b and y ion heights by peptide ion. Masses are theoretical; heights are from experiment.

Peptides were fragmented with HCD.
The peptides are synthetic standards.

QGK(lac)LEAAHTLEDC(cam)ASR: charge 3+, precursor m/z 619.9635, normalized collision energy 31
175.119 100 y(1)
186.087 29 b(2)
262.151 28 y(2)
304.626 2 y(5)^2+
333.188 17 y(3)
350.187 8 b(6)^2+
386.203 39 b(3)
454.235 3 b(8)^2+
493.219 3 y(4)
499.287 3 b(4)
615.780 1 y(11)^2+
628.330 10 b(5)
736.844 3 y(13)^2+
770.404 3 b(7)
836.902 3 y(14)^2+
842.386 2 b(15)^2+
850.372 1 y(7)
865.412 31 y(15)^2+
951.420 1 y(8)

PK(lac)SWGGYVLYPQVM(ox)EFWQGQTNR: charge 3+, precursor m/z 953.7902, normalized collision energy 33
175.119 65 y(1)
289.162 20 y(2)
298.176 74 b(2)
385.208 44 b(3)
390.210 27 y(3)
474.235 21 b(8)^2+
575.290 94 y(5)
628.309 12 b(5)
685.330 33 b(6)
703.348 75 y(6)
818.880 47 y(13)^2+
848.394 82 b(7)
889.427 100 y(7)
947.462 80 b(8)
1036.496 58 y(8)
1060.546 41 b(9)
1165.538 51 y(9)
1223.609 31 b(10)
1235.580 18 b(20)^2+
1312.574 22 y(10)
1411.642 37 y(11)
1636.754 57 y(13)

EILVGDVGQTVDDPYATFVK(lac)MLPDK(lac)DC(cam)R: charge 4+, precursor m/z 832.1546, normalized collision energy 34
175.119 46 y(1)
243.134 100 b(2)
356.218 69 b(3)
455.286 35 b(4)
627.335 26 b(6)
726.403 27 b(7)

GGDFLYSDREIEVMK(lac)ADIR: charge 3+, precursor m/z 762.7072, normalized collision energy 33
175.119 56 y(1)
230.077 29 b(3)
288.203 100 y(2)
474.267 11 y(4)
674.383 12 y(5)
716.385 9 y(11)^2+
805.424 28 y(6)
817.414 37 y(13)^2+
898.946 78 y(14)^2+
904.492 16 y(7)
955.488 41 y(15)^2+
1029.022 12 y(16)^2+
1033.535 12 y(8)
1382.622 9 b(12)

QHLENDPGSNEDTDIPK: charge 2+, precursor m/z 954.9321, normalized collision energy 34
147.113 24 y(1)
244.166 100 y(2)
266.125 20 b(2)
357.250 9 y(3)
379.209 17 b(3)
508.251 5 b(4)
573.324 7 y(5)
688.351 3 y(6)
719.297 38 b(13)^2+
737.321 7 b(6)
1018.469 4 y(9)
1075.490 6 y(10)
1172.543 48 y(11)
1287.570 3 y(12)
1530.655 6 y(14)
1552.615 4 b(14)
1643.740 7 y(15)

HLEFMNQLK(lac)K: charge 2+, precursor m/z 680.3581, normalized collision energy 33
147.113 31 y(1)
251.150 100 b(2)
347.229 59 y(2)
380.193 13 b(3)
386.676 5 b(6)^2+
460.313 15 y(3)
507.247 4 b(8)^2+
527.261 15 b(4)
588.372 7 y(4)
658.302 16 b(5)
702.414 11 y(5)
772.345 13 b(6)
833.455 15 y(6)
900.403 34 b(7)
980.523 28 y(7)
1013.487 27 b(8)
1109.566 65 y(8)
1213.603 5 b(9)
1222.650 35 y(9)

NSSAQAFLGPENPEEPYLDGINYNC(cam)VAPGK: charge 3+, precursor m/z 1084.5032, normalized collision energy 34
147.113 14 y(1)
202.082 14 b(2)
204.134 22 y(2)
301.187 100 y(3)
372.224 40 y(4)
488.210 4 b(5)
559.247 8 b(6)
631.323 5 y(6)
745.366 9 y(7)
792.380 7 y(14)^2+
819.400 8 b(8)
1022.472 23 y(9)
1192.578 12 y(11)
1307.605 10 y(12)
1680.805 15 y(15)

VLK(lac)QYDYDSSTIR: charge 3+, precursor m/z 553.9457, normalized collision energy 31
175.119 80 y(1)
213.160 4 b(2)
271.171 8 b(4)^2+
288.203 8 y(2)
389.251 27 y(3)
410.216 6 b(6)^2+
413.276 50 b(3)
421.206 1 y(7)^2+
476.283 37 y(4)
541.334 24 b(4)
563.315 100 y(5)
678.342 50 y(6)
704.398 15 b(5)
819.425 26 b(6)
841.405 28 y(7)
956.432 1 y(8)
982.488 1 b(7)
1097.515 6 b(8)
1247.554 2 y(10)

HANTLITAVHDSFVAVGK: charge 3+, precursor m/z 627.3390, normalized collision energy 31
147.113 67 y(1)
152.105 3 y(3)^2+
204.134 100 y(2)
209.103 73 b(2)
237.158 3 y(5)^2+
269.143 12 b(5)^2+
303.203 38 y(3)
323.146 3 b(3)
374.240 20 y(4)
376.208 16 b(7)^2+
424.194 13 b(4)
480.251 16 y(9)^2+
529.785 30 y(10)^2+
529.791 30 b(10)^2+
537.278 46 b(5)
565.304 15 y(11)^2+
587.304 38 b(11)^2+
615.828 22 y(12)^2+
620.377 1 y(6)
630.820 12 b(12)^2+
650.362 19 b(6)
672.370 2 y(13)^2+
704.354 30 b(13)^2+
707.409 14 y(7)
728.912 1 y(14)^2+
751.410 9 b(7)
753.889 23 b(14)^2+
779.435 3 y(15)^2+
789.407 7 b(15)^2+
822.436 69 y(8)
822.447 69 b(8)
836.457 1 y(16)^2+
838.941 4 b(16)^2+
871.975 12 y(17)^2+
921.515 31 b(9)
959.495 37 y(9)
1058.563 3 y(10)
1129.600 14 y(11)
1230.648 8 y(12)
1343.732 3 y(13)
1506.770 1 b(14)
1557.864 3 y(15)

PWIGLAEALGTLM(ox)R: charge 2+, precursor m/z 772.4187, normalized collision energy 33
175.119 63 y(1)
284.139 100 b(2)
397.223 11 b(3)
454.245 15 b(4)
567.329 10 b(5)
593.308 9 y(5)
706.392 6 y(6)
777.429 12 y(7)
906.471 18 y(8)
977.508 29 y(9)
1090.593 8 y(10)
1147.614 41 y(11)
1260.698 30 y(12)

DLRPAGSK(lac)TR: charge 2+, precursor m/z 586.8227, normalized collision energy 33
175.119 6 y(1)
229.118 2 b(2)
276.167 1 y(2)
385.219 10 b(3)
394.717 5 y(7)^2+
472.767 3 y(8)^2+
476.283 1 y(3)
499.767 1 b(9)^2+
529.309 100 y(9)^2+
553.309 1 b(5)
610.331 1 b(6)
620.336 2 y(5)
691.373 2 y(6)
697.363 1 b(7)
788.426 36 y(7)
897.479 3 b(8)
998.527 2 b(9)

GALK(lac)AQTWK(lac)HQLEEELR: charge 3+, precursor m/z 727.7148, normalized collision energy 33
129.066 9 b(2)
175.119 39 y(1)
242.150 15 b(3)
288.203 40 y(2)
417.246 12 y(3)
442.266 16 b(4)
513.303 7 b(5)
527.270 19 y(8)^2+
546.288 14 y(4)
627.328 21 y(9)^2+
675.331 24 y(5)
697.365 10 b(11)^2+
720.367 14 y(10)^2+
770.891 30 y(11)^2+
788.415 30 y(6)
834.921 14 y(12)^2+
870.439 100 y(13)^2+
916.473 43 y(7)
970.497 42 y(14)^2+
1027.039 7 y(15)^2+
1053.532 90 y(8)
1253.648 35 y(9)
1439.728 13 y(10)
1540.775 15 y(11)

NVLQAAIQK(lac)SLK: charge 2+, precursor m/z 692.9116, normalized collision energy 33
147.113 28 y(1)
214.119 99 b(2)
260.197 4 y(2)
327.203 38 b(3)
347.229 30 y(3)
455.261 6 b(4)
526.298 8 b(5)
547.345 32 y(4)
597.336 4 b(6)
675.404 27 y(5)
710.420 3 b(7)
788.488 44 y(6)
859.525 52 y(7)
930.562 100 y(8)
1058.620 49 y(9)
1171.704 57 y(10)

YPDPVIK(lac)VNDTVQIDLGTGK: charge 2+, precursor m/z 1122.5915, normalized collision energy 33
147.113 24 y(1)
204.134 41 y(2)
261.123 17 b(2)
305.182 32 y(3)
362.203 66 y(4)
376.150 72 b(3)
473.203 17 b(4)
475.287 89 y(5)
572.271 65 b(5)
590.314 100 y(6)
685.356 40 b(6)
703.398 34 y(7)
831.457 34 y(8)
885.451 27 b(15)^2+
885.472 27 b(7)
886.494 16 y(16)^2+
930.525 17 y(9)
935.020 17 y(17)^2+
984.540 19 b(8)
1031.573 35 y(10)
1146.600 27 y(11)
1260.643 83 y(12)
1359.711 69 y(13)
1413.726 13 b(12)
1559.828 65 y(14)
1672.912 34 y(15)